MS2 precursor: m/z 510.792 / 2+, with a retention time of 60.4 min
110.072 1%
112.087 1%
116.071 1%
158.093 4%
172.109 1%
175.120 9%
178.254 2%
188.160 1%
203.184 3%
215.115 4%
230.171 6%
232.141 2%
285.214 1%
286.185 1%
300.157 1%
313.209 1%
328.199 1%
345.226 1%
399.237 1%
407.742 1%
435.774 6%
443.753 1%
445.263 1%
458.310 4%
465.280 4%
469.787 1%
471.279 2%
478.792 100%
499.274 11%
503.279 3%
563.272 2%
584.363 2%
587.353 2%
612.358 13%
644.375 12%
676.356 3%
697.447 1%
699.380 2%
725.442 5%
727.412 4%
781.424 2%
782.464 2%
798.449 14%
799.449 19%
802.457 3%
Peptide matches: {"[+229.1629]-M[+15.9949]GELIGR": "70%", "[+229.1629]-M[+15.9949]GEILGR": "30%"}
Precursor neutral mass: 1019.569 Da
Ion assignments, taking the likeliest candidate: precursor-CH4SO^2 at 478.792; b4-CH4SO at 612.358; y6 at 644.375; b3-CH4SO at 499.274; y1 at 175.120; whole tag at 230.171; b5-CH4SO at 725.442; y4 at 458.310; y1-NH3 at 158.093; y2-NH3 at 215.115; b4 at 676.356; b3 at 563.272; b6-CH4SO at 782.464; y2 at 232.141; y5 at 587.353; y3-NH3 at 328.199; imm. R-NH3 at 112.087; y3 at 345.226

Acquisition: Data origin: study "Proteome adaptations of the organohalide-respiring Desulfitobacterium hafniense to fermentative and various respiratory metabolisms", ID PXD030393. The biological source of the sample is Desulfitobacterium hafniense DCB-2. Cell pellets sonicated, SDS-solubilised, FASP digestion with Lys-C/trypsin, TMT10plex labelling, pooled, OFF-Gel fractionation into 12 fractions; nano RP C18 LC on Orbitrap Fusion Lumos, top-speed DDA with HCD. The sample: strain: DCB-2; material: cells; extract: OFF-Gel peptide fraction; fraction: 04. Cleaved with trypsin. Which instrument and fragmentation? Orbitrap Fusion Lumos and HCD.